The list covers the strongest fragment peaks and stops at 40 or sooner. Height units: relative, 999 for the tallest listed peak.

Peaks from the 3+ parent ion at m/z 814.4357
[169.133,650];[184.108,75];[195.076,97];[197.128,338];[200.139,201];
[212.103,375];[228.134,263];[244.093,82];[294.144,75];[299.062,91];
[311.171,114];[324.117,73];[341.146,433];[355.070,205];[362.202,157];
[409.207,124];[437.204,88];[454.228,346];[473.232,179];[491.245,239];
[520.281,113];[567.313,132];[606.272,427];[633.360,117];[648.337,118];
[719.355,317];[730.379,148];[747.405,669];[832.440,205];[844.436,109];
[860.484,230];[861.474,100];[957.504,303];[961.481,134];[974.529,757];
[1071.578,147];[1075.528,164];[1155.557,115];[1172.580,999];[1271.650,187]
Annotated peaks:
ion	m/z
int PV-CO	169.133
int NP-CO	184.108
int PV	197.128
a2	200.139
int NP	212.103
b2	228.134
int NE	244.093
int NPV	311.171
int PNE	341.146
y3	362.202
int PNEL	454.228
y4-H2O	473.232
y4	491.245
int PNELI	567.313
y5	606.272
b5	648.337
y6	719.355
b6-NH3	730.379
b6	747.405
y7	832.440
b7	860.484
b8-NH3	957.504
y8	961.481
b8	974.529
b9	1071.578
y9	1075.528
y10-NH3	1155.557
y10	1172.580
y11	1271.650
Best hit: NLKEYVINPVVPNELIDENTK (confidence 99%)
Modified residues: none | Calculated monoisotopic mass: 2440.2850 Da | Precursor mass error: +0.1 ppm | Intensity explained: 88% | Bond coverage: 15 of 20 | Organism: Priestia megaterium | Neutral mass: 2440.285 Da

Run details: Sample species: Priestia megaterium NBRC 15308 = ATCC 14581. The sample: strain: NBRC 15308 (ATCC 14581). Digestion: trypsin. Data acquired on Q Exactive.